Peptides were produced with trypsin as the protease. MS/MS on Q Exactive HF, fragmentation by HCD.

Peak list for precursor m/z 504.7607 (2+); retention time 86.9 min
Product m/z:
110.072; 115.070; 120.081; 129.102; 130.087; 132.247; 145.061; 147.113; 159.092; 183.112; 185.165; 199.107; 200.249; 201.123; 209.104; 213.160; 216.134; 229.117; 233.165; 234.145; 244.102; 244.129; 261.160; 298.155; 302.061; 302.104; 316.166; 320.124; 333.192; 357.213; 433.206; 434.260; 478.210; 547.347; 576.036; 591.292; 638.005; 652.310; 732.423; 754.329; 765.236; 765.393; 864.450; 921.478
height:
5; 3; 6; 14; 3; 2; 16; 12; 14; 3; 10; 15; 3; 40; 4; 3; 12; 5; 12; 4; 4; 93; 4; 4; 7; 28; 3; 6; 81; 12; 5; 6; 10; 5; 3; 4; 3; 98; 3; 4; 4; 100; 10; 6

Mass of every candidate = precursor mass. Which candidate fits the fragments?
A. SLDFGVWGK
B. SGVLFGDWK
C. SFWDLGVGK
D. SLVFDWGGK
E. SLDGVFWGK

Candidate B: SGVLFGDWK. Count of matched b and y ions: 3 for A, 8 for B, 2 for C, 4 for D and 3 for E.

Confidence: very strong, 99%
Fragment matches: {"y1": 147.113, "y2": 333.192, "y5": 652.310, "y6": 765.393, "y8": 921.478, "b2": 145.061, "b3": 244.129, "b4": 357.213, "y1-H2O": 129.102, "y1-NH3": 130.087, "y2-NH3": 316.166, "a3": 216.134, "internal VL-CO": 185.165, "internal VL": 213.160, "internal LF-CO": 233.165, "internal LF": 261.160, "internal FGD": 320.124, "internal LFGD": 433.206, "immonium F": 120.081, "immonium W": 159.092}